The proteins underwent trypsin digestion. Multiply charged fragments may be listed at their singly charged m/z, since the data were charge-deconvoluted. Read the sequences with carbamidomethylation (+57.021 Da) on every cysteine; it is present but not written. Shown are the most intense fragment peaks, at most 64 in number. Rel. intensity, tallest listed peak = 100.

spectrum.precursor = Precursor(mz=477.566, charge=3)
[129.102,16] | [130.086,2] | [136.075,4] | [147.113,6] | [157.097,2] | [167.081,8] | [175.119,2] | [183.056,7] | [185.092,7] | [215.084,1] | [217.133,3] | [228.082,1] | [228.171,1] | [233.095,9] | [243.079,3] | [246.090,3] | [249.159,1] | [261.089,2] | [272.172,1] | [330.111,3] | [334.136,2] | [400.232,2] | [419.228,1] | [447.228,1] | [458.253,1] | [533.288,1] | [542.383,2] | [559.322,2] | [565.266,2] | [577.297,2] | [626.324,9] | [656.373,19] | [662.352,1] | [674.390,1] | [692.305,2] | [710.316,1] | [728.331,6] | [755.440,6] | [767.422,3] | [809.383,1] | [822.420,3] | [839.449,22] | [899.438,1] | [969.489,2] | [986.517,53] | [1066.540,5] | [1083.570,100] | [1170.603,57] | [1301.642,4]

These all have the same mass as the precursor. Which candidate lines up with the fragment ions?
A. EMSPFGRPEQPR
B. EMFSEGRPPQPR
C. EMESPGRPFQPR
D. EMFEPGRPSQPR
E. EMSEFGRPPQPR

Best fit: A
b and y ions matched to peaks: 10 for A, 6 for B, 6 for C, 6 for D and 7 for E.

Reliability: confident, 99%
Peak annotations:
int SP-28 157.10
int SP-18 167.08
y1 175.12
int SP 185.09
a2 233.10
b2-18 243.08
b2 261.09
y2 272.17
b3-18 330.11
y3 400.23
int PFGR 458.25
y9-18^2 533.29
y10-17^2 577.30
y5 626.32
y7-17 822.42
y7 839.45
y8-17 969.49
y8 986.52
y9-17 1066.54
y9 1083.57
y10 1170.60
y11 1301.64